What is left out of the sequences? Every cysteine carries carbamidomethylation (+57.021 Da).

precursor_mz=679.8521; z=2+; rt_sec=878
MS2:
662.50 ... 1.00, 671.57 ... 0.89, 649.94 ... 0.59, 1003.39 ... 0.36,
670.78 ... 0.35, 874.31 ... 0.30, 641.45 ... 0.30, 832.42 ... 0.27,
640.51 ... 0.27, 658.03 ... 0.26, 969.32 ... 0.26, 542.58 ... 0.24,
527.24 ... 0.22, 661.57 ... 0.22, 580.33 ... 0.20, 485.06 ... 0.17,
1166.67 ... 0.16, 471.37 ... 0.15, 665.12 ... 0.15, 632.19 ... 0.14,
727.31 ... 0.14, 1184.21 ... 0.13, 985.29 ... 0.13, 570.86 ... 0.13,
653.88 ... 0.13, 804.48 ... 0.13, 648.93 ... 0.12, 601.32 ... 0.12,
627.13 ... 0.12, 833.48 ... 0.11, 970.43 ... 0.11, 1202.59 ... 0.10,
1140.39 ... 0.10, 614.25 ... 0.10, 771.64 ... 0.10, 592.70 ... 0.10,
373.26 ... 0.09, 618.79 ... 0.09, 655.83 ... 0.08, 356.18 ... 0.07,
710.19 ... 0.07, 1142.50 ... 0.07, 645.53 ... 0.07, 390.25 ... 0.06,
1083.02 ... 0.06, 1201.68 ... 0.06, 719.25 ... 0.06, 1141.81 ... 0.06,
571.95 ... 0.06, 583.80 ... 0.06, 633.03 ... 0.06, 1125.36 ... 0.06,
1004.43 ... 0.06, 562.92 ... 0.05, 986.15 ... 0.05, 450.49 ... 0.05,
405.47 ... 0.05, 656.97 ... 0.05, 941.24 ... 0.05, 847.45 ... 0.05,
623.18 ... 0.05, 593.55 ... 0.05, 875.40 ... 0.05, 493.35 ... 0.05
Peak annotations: 390.25: y3 +NTR, 527.24: y4 +H, 727.31: y6 +SL, 874.31: y7 +F, 1003.39: y8 +E, 580.33: y9^2 +R, 356.18: b3 +AQR, 485.06: b4 +E, 632.19: b5 +F, 719.25: b6 +S, 832.42: b7 +L, 969.32: b8 +H, 592.70: b10^2 +NT, 623.18: y5-NH3, 710.19: y6-NH3, 985.29: y8-H2O, 1142.50: y9-NH3, 614.25: b5-H2O, 670.78: parent-H2O^2, 671.57: parent-NH3^2, 633.03: b5+i, 833.48: b7+i, 875.40: y7+i, 970.43: b8+i, 986.15: y8-H2O+i, 1004.43: y8+i
Peptide call: AQREFSLHNTR
P(correct): 99%
Mods: none; Chemical formula: C57H91N21O18; Precursor mass error: +3.3 ppm; From protein: Elongation factor G (fusA, A0A2T5IP98); Protein's organism: Trichococcus patagoniensis; Measured neutral mass: 1357.690 Da

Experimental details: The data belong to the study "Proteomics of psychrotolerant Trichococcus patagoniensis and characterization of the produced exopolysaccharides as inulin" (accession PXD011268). Biological source: Trichococcus patagoniensis. The sample: strain: DSM 18806T; material: cells; treatment: growth at 30 °C; extract: French press lysate, in-gel tryptic digest; fraction: gel slice a. For digestion, trypsin was used. Precursors were fragmented using CID; instrument: LTQ Orbitrap. Fragments were measured at unit resolution, so match them within 0.5 m/z.